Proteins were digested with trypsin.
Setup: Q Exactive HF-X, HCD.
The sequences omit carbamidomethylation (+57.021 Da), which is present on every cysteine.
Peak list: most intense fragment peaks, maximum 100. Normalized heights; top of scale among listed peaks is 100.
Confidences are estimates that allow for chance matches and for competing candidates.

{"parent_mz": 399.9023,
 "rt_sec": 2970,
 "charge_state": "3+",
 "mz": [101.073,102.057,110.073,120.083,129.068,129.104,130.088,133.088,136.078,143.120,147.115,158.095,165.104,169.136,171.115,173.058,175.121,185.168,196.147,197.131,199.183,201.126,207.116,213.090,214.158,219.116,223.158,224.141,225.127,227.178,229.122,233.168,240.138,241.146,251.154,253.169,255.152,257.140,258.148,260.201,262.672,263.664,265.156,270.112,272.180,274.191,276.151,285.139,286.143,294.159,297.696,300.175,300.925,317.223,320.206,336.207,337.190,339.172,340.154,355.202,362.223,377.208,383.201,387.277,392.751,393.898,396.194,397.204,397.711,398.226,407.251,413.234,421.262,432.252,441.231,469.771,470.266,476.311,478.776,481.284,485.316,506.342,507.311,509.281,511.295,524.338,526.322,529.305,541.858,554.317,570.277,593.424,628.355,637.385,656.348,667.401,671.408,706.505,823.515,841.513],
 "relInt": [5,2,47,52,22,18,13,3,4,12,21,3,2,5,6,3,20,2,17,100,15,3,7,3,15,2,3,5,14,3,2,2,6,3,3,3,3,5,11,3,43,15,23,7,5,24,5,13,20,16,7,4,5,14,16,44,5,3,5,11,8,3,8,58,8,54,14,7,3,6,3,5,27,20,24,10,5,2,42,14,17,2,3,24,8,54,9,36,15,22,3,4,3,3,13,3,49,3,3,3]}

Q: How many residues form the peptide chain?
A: The peptide has 10 residues.

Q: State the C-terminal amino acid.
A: Arginine, i.e. R.

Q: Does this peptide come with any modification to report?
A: None to report.

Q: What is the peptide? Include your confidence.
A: QIDGIFHIVR, firm

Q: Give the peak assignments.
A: 175.121 [y1]; 274.191 [y2]; 387.277 [y3]; 524.338 [y4]; 262.672 [y4^2+]; 671.408 [y5]; 336.207 [y5^2+]; 392.751 [y6^2+]; 841.513 [y7]; 421.262 [y7^2+]; 478.776 [y8^2+]; 158.095 [y1-NH3]; 507.311 [y4-NH3]; 469.771 [y8-H2O^2+]; 470.266 [y8-NH3^2+]; 224.141 [b2-H2O]; 225.127 [b2-NH3]; 339.172 [b3-H2O]; 340.154 [b3-NH3]; 396.194 [b4-H2O]; 509.281 [b5-H2O]; 656.348 [b6-H2O]; 101.073 [a1]; 214.158 [a2]; 393.898 [precursor-H2O^3+]; 143.120 [internal-GI-CO]; 171.115 [internal-GI]; 173.058 [internal-DG]; 201.126 [internal-ID-CO]; 223.158 [internal-HI-CO]; 229.122 [internal-ID]; 251.154 [internal-HI]; 285.139 [internal-FH]; 286.143 [internal-IDG]; 398.226 [internal-IFH]; 110.073 [Imm-H]; 120.083 [Imm-F]